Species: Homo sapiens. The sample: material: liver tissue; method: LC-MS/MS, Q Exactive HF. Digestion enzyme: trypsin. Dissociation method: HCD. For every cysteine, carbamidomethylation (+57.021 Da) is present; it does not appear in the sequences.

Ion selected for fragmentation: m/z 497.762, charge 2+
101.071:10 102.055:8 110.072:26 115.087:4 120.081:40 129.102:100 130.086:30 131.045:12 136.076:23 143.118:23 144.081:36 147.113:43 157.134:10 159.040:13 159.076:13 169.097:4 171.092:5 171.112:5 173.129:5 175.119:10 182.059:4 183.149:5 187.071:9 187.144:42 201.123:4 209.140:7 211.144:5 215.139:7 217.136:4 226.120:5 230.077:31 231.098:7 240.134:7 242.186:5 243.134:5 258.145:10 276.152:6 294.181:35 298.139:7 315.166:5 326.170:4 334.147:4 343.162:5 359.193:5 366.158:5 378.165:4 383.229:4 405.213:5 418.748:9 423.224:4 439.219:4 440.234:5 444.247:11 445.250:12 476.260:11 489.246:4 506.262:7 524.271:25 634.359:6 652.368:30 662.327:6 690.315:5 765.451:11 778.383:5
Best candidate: (+43.01)-DALKTEFK (0.99)
Modifications: carbamylation on the N-terminus; Elemental formula: C44H71N11O15; Theoretical neutral mass: 993.5131 Da; Cleavages seen: 7 of 7; Observed mass: 993.509 Da
Matched peaks:
101.071 10 none
102.055 8 Imm-E
110.072 26 none
115.087 4 none
120.081 40 Imm-F
129.102 100 y1-H2O
130.086 30 y1-NH3
131.045 12 a1
136.076 23 none
143.118 23 none
144.081 36 none
147.113 43 y1
157.134 10 none
159.040 13 b1
159.076 13 none
169.097 4 none
171.092 5 none
171.112 5 none
173.129 5 none
175.119 10 none
182.059 4 none
183.149 5 none
187.071 9 none
187.144 42 none
201.123 4 none
209.140 7 none
211.144 5 none
215.139 7 none
217.136 4 none
226.120 5 none
230.077 31 b2
231.098 7 none
240.134 7 none
242.186 5 none
243.134 5 none
258.145 10 none
276.152 6 none
294.181 35 y2
298.139 7 none
315.166 5 a3
326.170 4 none
334.147 4 none
343.162 5 b3
359.193 5 int(KTE)
366.158 5 none
378.165 4 int(TEF)
383.229 4 y6(2+)
405.213 5 y3-H2O
418.748 9 y7(2+)
423.224 4 y3
439.219 4 none
440.234 5 none
444.247 11 none
445.250 12 none
476.260 11 none
489.246 4 prec-NH3(2+)
506.262 7 y4-H2O
524.271 25 y4
634.359 6 y5-H2O
652.368 30 y5
662.327 6 none
690.315 5 none
765.451 11 y6
778.383 5 none